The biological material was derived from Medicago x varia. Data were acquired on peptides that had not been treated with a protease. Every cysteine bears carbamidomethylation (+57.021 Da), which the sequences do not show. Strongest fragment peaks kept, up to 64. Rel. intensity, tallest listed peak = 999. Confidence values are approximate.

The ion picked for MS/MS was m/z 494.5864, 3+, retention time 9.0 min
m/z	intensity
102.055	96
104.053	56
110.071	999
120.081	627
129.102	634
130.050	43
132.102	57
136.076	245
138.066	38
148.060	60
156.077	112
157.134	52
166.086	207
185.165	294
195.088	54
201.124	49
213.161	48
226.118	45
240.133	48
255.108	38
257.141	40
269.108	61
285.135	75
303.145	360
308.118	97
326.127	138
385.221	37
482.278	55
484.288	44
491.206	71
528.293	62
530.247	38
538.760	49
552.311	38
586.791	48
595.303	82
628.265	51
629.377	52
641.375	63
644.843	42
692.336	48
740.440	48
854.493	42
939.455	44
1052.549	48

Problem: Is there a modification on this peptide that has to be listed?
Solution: No, none.

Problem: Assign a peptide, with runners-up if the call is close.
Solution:
1. VIDRQKNHGMHF | 99%

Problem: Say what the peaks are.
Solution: 166.086 [y1], 303.145 [y2], 491.206 [y4], 628.265 [y5], 213.161 [b2], 484.288 [b4], 740.440 [b6], 285.135 [y2-H2O], 185.165 [a2], 195.088 [internal HG], 269.108 [internal MH], 326.127 [internal HGM], 385.221 [internal IDR], 104.053 [imm. M], 110.071 [imm. H], 120.081 [imm. F]

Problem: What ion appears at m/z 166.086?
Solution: Peak at m/z 166.086, assigned y1: the last residue (F), charge 1+.

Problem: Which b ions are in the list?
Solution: b2, b4 and b6.

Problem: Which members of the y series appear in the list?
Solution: y1, y2, y4 and y5.

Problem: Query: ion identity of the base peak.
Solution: Ion: imm. H. m/z: 110.071. Corresponds to the immonium ion of histidine.